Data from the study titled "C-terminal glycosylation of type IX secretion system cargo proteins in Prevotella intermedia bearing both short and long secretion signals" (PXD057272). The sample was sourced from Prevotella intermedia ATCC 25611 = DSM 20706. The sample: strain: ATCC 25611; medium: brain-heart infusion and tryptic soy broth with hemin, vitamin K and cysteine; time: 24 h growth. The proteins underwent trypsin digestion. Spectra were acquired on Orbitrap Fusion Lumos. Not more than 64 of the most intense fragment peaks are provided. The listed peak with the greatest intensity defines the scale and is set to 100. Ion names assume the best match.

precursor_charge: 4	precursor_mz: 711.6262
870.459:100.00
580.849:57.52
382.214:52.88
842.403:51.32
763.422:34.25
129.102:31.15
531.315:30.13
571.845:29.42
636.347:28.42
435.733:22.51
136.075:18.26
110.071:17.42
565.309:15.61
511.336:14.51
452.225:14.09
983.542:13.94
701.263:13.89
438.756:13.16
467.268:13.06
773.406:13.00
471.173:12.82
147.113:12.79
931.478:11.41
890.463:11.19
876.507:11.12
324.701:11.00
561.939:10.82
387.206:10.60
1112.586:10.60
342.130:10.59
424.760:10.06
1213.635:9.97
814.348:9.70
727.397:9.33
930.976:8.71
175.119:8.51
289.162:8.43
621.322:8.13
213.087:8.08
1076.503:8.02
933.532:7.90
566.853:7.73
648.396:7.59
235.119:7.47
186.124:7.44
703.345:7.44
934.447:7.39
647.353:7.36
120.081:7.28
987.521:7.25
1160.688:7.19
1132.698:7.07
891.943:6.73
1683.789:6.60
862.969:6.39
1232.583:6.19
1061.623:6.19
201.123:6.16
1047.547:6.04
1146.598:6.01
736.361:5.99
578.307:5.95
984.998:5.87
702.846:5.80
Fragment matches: 870.459 = y8; 580.849 = b11^2+; 382.214 = b7^2+; 842.403 = y15^2+; 763.422 = b7; 531.315 = b10^2+; 571.845 = b11-18^2+; 636.347 = y6; 435.733 = y8^2+; 136.075 = Y immonium; 110.071 = H immonium; 565.309 = y5; 511.336 = b5; 452.225 = y4; 983.542 = y9; 701.263 = int. PDEETE; 438.756 = b8^2+; 467.268 = b9^2+; 773.406 = y7; 471.173 = int. PDEE; 931.478 = b17^2+ M+1; 890.463 = b25^3+; 876.507 = b8; 324.701 = b6^2+; 561.939 = y15^3+; 387.206 = y7^2+; 1112.586 = y10; 342.130 = int. PDE; 1213.635 = y11; 930.976 = b17^2+; 175.119 = y1; 289.162 = y3; 213.087 = int. PD; 933.532 = b9; 648.396 = b6; 235.119 = int. PH; 186.124 = int. GK; 987.521 = b18^2+; 1160.688 = b11; 1132.698 = a11; 891.943 = y16^2+; 1683.789 = y15; 1061.623 = b10; 736.361 = y13^2+
Leading candidate: RAGLLHDIGKVPDEETELPHALYGGR
Confidence: 99%
Next best: -
Modifications: none
Theoretical neutral mass: 2842.4726 Da
Backbone bonds with an ion: 18 of 25
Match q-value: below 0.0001
Measured neutral mass: 2842.476 Da